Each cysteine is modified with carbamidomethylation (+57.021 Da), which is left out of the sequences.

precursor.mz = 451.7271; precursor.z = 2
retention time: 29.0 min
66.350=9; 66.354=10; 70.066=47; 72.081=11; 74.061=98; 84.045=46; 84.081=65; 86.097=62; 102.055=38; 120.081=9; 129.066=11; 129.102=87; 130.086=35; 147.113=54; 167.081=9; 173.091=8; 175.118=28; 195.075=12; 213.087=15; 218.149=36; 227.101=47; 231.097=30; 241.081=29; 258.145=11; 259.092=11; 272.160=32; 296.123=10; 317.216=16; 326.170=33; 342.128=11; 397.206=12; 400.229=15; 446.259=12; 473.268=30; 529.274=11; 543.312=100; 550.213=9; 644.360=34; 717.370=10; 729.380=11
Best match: EETPEVAK (prob. 0.99)
PTMs: none; Error: +0.4 ppm; Explained intensity: 76%; Bonds covered: 6 of 7; Neutral mass: 901.440 Da
Annotated peaks:
m/z 70.07: imm. P
m/z 72.08: imm. V
m/z 74.06: imm. T
m/z 84.05: imm. E-H2O
m/z 84.08: imm. K-NH3
m/z 102.06: a1
m/z 129.10: y1-H2O
m/z 130.09: y1-NH3
m/z 147.11: y1
m/z 218.15: y2
m/z 227.10: PE internal
m/z 231.10: a2
m/z 241.08: b2-H2O
m/z 259.09: b2
m/z 272.16: y5^2
m/z 317.22: y3
m/z 326.17: PEV internal
m/z 342.13: b3-H2O
m/z 397.21: PEVA internal
m/z 446.26: y4
m/z 543.31: y5
m/z 644.36: y6

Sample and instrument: The study covers Macaca mulatta and Rattus norvegicus. Sample conditions: material: dorsolateral prefrontal cortex; time: 7 years of age; age group: young; extract: heat-stable fraction, total lysate (unenriched). Digestion was done with trypsin. The mass spectrometer used for acquisition was Q Exactive.